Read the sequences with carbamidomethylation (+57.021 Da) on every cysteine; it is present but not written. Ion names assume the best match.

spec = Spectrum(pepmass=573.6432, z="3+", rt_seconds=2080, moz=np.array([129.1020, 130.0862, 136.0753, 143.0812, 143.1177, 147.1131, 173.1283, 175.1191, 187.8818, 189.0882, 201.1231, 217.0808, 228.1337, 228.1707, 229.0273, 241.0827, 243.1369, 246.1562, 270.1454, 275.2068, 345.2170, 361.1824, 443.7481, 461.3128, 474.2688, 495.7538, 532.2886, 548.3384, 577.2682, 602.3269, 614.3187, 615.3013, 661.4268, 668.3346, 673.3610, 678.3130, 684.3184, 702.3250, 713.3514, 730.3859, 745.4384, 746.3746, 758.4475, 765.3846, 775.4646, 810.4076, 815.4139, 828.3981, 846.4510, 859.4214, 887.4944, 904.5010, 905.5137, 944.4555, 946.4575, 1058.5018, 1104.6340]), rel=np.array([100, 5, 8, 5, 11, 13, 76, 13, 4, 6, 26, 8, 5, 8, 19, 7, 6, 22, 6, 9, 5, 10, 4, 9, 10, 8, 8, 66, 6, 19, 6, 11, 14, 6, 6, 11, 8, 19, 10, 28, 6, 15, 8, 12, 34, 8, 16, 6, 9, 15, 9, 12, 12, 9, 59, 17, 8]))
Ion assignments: y1 (147.1131), y2 (275.2068), y4 (461.3128), y5 (548.3384), y6 (661.4268), y7 (775.4646), y8 (904.5010), y10 (1104.6340), y13++ (746.3746), b2 (228.1707), b5 (615.3013), b6 (702.3250), b7 (815.4139), b8 (944.4555), b9 (1058.5018), y1-H2O (129.1020), y1-NH3 (130.0862), y7-NH3 (758.4475), y8-NH3 (887.4944), y8-H2O++ (443.7481), b6-H2O (684.3184)
Sequence: VKEEESLENISSVKK (confidence 0.99)
Elemental formula: C73H127N19O28
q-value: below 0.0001
Source protein: Rab3 GTPase-activating protein catalytic subunit (RAB3GAP1, Q15042)
Location: 792-806
Stretches of unproven order: V1-K2, S12-V13

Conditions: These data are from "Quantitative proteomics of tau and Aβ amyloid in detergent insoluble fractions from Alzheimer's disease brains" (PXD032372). The biological material was derived from Homo sapiens. Recorded for this sample: material: frontal cortex; clinical group: Alzheimer's disease. For digestion, trypsin was used. Note that the data were acquired on Orbitrap Eclipse with HCD fragmentation.